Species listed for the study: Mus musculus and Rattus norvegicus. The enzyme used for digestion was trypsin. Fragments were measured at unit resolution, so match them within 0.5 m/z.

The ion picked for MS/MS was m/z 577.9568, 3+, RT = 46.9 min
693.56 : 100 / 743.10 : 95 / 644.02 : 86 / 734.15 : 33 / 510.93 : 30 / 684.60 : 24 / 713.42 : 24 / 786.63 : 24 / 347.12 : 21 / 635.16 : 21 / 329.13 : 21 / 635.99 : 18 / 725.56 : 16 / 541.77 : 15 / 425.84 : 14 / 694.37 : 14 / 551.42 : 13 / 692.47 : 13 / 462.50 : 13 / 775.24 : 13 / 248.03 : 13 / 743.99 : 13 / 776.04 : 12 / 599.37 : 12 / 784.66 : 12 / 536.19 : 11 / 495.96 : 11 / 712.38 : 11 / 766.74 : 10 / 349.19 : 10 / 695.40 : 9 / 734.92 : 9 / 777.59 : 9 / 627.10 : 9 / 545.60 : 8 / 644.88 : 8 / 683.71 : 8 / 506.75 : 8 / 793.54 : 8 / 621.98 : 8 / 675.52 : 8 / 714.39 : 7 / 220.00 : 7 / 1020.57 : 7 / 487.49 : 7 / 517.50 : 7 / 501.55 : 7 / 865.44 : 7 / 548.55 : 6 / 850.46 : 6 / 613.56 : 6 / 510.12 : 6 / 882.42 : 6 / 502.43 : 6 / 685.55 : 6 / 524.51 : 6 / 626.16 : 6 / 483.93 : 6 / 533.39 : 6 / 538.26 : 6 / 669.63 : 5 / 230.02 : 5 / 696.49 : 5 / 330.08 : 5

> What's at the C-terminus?
Lysine, written K.

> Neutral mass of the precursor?
Multiplying (m/z − 1.00728) by 3 gives a neutral mass of 1730.849 Da.

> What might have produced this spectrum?
C(+57.02)SVVHEGLHNHLTTK
Probability correct: 99%

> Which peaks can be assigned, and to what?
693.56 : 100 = y12^2 / 743.10 : 95 = y13^2 or b13^2 / 644.02 : 86 = y11^2 / 734.15 : 33 = b13-18^2 or y13-18^2 / 510.93 : 30 = y9^2 / 684.60 : 24 = n/a / 713.42 : 24 = y6 / 786.63 : 24 = y14^2 / 347.12 : 21 = b3 / 635.16 : 21 = n/a / 329.13 : 21 = b3-18 / 635.99 : 18 = n/a / 725.56 : 16 = n/a / 541.77 : 15 = n/a / 425.84 : 14 = y7^2 / 694.37 : 14 = n/a / 551.42 : 13 = n/a / 692.47 : 13 = b12^2 / 462.50 : 13 = n/a / 775.24 : 13 = n/a / 248.03 : 13 = b2 / 743.99 : 13 = n/a / 776.04 : 12 = n/a / 599.37 : 12 = y5 / 784.66 : 12 = n/a / 536.19 : 11 = n/a / 495.96 : 11 = y13^3 or b13^3 / 712.38 : 11 = b6 / 766.74 : 10 = n/a / 349.19 : 10 = y3 / 695.40 : 9 = n/a / 734.92 : 9 = n/a / 777.59 : 9 = y14-18^2 / 627.10 : 9 = n/a / 545.60 : 8 = n/a / 644.88 : 8 = n/a / 683.71 : 8 = n/a / 506.75 : 8 = n/a / 793.54 : 8 = b14^2 / 621.98 : 8 = n/a / 675.52 : 8 = n/a / 714.39 : 7 = y6 iso1 / 220.00 : 7 = a2 / 1020.57 : 7 = y9 / 487.49 : 7 = n/a / 517.50 : 7 = n/a / 501.55 : 7 = n/a / 865.44 : 7 = n/a / 548.55 : 6 = n/a / 850.46 : 6 = y7 / 613.56 : 6 = n/a / 510.12 : 6 = n/a / 882.42 : 6 = b8 / 502.43 : 6 = n/a / 685.55 : 6 = n/a / 524.51 : 6 = n/a / 626.16 : 6 = n/a / 483.93 : 6 = n/a / 533.39 : 6 = n/a / 538.26 : 6 = n/a / 669.63 : 5 = n/a / 230.02 : 5 = b2-18 / 696.49 : 5 = n/a / 330.08 : 5 = n/a

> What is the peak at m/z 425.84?
That peak, m/z 425.84, is y7^2: the last 7 residues (HNHLTTK), charge 2+.

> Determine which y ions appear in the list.
y3, y5, y6, y7, y9, y11, y12 and y14.